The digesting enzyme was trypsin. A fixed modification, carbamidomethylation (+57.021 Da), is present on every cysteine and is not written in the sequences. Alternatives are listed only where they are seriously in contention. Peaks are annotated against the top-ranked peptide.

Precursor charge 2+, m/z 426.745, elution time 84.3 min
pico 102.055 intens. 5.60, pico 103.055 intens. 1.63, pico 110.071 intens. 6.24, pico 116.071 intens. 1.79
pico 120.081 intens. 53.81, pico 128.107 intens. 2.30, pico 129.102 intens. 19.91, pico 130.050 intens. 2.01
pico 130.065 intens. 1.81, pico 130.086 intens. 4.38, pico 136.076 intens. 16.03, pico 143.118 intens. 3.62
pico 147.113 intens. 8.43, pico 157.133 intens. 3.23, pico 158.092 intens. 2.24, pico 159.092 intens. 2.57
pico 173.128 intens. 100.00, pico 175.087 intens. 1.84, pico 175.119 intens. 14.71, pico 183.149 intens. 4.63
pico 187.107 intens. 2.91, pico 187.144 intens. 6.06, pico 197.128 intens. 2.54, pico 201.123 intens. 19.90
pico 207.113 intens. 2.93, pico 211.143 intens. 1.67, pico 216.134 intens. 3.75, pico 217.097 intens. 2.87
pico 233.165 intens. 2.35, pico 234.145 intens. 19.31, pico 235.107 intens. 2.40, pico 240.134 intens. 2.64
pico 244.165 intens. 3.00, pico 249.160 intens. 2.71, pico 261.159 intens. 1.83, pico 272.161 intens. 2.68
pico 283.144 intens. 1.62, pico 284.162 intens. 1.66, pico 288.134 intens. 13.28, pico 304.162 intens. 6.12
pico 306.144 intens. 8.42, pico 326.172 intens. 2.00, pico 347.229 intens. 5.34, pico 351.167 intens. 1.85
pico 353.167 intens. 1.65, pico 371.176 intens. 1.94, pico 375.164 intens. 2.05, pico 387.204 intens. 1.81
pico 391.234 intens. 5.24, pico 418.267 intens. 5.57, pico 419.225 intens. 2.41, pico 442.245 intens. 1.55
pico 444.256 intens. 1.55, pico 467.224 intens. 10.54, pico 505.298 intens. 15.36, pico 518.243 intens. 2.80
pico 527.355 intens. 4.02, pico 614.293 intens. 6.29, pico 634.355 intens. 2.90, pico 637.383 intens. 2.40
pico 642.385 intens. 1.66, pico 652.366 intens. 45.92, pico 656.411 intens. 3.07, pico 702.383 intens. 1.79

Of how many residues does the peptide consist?
Its length is 8 residues.

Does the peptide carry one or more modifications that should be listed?
None to report.

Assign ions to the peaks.
ion	m/z
y1	147.113
y2	234.145
y3	347.229
y4	418.267
y5	505.298
y6	652.366
b2	201.123
y1-18	129.102
y1-17	130.086
y2-18	216.134
y6-18	634.355
a2	173.128
internal FS-28	207.113
internal FS-18	217.097
internal LF-28	233.165
internal FS	235.107
internal LF	261.159
internal SAI	272.161
internal FSA-18	288.134
internal FSA	306.144
F immonium	120.081

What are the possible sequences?
SLFSAISK (confident, 99%)